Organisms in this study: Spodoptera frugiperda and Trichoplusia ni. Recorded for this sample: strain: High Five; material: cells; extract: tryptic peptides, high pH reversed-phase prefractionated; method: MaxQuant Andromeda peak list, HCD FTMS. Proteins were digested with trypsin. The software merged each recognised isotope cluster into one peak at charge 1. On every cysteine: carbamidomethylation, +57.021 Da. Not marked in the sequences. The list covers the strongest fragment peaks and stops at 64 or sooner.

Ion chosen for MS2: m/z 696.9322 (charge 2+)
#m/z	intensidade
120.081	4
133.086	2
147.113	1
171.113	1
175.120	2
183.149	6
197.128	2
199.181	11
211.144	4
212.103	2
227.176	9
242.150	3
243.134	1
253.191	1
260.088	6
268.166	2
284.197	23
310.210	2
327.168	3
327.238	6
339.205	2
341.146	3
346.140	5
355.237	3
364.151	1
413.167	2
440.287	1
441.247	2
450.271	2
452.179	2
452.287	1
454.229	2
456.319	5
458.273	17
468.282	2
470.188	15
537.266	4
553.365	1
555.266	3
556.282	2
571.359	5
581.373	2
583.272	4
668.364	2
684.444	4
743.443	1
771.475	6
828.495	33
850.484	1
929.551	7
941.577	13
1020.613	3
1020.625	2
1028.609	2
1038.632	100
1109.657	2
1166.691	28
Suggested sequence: LLGAPLGSLIPSVR, firm, 99%
Modified residues: none
Chemical formula: C64H113N17O17
Calculated mass: 1391.8500 Da
Error: -0.1 ppm
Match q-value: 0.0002
Protein match: PAS domain-containing serine/threonine-protein kinase-like (LOC113496595, A0A7E5VTJ9)
Species: Trichoplusia ni
Measured neutral mass: 1391.850 Da
Residues the ladder does not order: P11-V13
Fragment ions: 171.11 int LG, 175.12 y1+, 183.15 int PL-CO, 199.18 a2+, 211.14 int PL, 227.18 b2+, 242.15 int LGA, 268.17 int PLG, 284.20 b3+, 327.24 a4+, 339.21 int LGAP, 355.24 b4+, 441.25 y4-NH3+, 452.29 b5+, 458.27 y4+, 468.28 int PLGSL, 571.36 y5+, 684.44 y6+, 771.48 y7+, 828.50 y8+, 941.58 y9+, 1020.63 y10-H2O+, 1038.63 y10+, 1166.69 y12+